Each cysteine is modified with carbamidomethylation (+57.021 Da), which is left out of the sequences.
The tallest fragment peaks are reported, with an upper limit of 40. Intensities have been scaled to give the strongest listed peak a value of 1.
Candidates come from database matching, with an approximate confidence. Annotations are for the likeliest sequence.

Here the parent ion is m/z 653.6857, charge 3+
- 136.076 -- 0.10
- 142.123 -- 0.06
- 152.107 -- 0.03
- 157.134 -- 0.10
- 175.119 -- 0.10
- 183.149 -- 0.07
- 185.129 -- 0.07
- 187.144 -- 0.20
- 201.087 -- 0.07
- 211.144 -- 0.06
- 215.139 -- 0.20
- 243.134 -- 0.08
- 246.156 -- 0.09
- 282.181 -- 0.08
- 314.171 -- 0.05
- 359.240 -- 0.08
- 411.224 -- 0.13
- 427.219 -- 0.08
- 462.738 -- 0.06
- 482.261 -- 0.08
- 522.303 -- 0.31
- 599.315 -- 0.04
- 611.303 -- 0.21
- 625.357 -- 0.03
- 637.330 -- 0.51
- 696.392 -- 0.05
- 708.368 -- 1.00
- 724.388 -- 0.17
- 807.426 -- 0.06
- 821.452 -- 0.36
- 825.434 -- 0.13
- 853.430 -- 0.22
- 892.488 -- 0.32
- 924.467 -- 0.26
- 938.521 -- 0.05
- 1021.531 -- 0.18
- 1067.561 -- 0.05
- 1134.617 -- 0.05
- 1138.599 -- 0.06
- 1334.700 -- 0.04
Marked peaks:
ion	m/z
Imm-Y	136.076
internal LA-CO	157.134
y1	175.119
internal PL-CO	183.149
internal LA	185.129
a2	187.144
internal AE	201.087
internal PL	211.144
b2	215.139
internal EL	243.134
y2	246.156
internal PLA	282.181
internal LAE	314.171
y3	359.240
internal PLAE	411.224
internal PLAEA	482.261
y4	522.303
internal PLAEAE	611.303
b6	625.357
y5	637.330
b7	696.392
y6	708.368
b8-H2O	807.426
y7	821.452
b8	825.434
y8	892.488
b9	938.521
y9	1021.531
b10	1067.561
y10	1134.617
b11	1138.599
y12	1334.700
Call: LTPLAEAELEAIADYIAR 99%
Molecular formula: C88H143N21O29
Precursor mass error: -0.4 ppm
Matched intensity: 84%
Bonds covered: 13 of 17
Organism: Cupriavidus necator

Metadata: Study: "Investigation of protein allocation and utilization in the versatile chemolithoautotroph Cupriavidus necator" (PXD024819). The origin of the sample is Cupriavidus necator H16. Conditions of this sample: strain: H16 (DSM 428); genome: GCA_000009285.2; material: whole cells; setting: chemostat steady state; medium: minimal medium, ammonium limitation (fructose carbon source); dilution rate: 0.25 per hour. Digestion of the proteins employed trypsin. Setup: Q Exactive HF, HCD.